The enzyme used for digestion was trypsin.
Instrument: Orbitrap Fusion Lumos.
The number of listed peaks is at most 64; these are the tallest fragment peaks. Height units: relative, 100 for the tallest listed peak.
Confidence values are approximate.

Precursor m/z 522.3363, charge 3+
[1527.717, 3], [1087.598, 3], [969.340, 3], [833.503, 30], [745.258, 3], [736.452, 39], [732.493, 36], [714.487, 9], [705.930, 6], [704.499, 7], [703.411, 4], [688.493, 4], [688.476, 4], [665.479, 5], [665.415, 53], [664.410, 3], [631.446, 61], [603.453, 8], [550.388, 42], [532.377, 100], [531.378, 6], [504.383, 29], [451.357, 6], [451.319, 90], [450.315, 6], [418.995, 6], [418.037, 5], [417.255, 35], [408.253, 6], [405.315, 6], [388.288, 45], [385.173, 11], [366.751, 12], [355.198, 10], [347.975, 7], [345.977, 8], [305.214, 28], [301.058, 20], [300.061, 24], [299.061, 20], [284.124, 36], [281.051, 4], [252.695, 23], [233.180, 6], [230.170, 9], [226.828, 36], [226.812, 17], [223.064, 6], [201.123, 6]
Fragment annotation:
ion	m/z
internal VT	201.123
internal PAD	284.124
cleaved tag	305.214
b4++	366.751
internal TPAD	385.173
a1+	405.315
y5-H2O++	408.253
y5++	417.255
y1+	451.319
a2+	504.383
b2+	532.377
y2+	550.388
a3+	603.453
b3+	631.446
y3+	665.415
a4+	704.499
b4-H2O+	714.487
b4+	732.493
y4+	736.452
y5+	833.503
Sequence: K[+304.2071]VVTPADVK[+304.2071]
Est. probability: 95%
PTMs: a TMTpro tag on K1 and a TMTpro tag on K9; Elemental formula: C59[13C]14H127N13[15N]4O19; Explained intensity: 68%; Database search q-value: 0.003; Protein match: Copper-containing nitrite reductase (Bd2608, Q6MK08); Residues: 455-463; Species: Bdellovibrio bacteriovorus; Precursor neutral mass: 1563.987 Da; Residues the ladder does not order: K1-V2